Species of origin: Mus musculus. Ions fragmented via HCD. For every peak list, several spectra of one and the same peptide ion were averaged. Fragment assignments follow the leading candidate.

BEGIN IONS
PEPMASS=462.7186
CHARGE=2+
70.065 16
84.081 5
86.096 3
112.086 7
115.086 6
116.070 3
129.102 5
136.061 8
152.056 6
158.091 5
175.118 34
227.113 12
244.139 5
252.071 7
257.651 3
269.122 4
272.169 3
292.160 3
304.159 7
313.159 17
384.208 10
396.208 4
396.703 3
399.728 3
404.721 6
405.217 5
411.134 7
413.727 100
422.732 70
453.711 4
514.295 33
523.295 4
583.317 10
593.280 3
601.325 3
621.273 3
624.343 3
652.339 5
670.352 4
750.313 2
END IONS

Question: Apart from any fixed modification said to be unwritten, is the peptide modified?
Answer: Yes. Reportable: phosphorylation on S3.

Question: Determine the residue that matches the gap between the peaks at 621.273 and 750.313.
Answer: Gap: 129.040 | Match: glutamate (E) | Residue mass: 129.043

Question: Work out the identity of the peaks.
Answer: 175.12: y1 +R, 304.16: y2 +E, 514.30: y4 +PL, 257.65: y4^2, 244.14: b2 +RS, 411.13: b3 +S[Phospho], 621.27: b5 +PL, 750.31: b6 +E, 158.09: y1-17, 583.32: y5-98, 292.16: y5-98^2, 670.35: y6-98, 227.11: b2-17, 313.16: b3-98, 523.30: b5-98, 652.34: b6-98, 593.28: a5, 413.73: precursor-98^2, 453.71: precursor-18^2, 70.07: immonium P, 86.10: immonium L/I, 112.09: immonium R-17

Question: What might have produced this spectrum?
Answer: RSS[Phospho]PLER
Posterior probability: 95%
Other candidates: none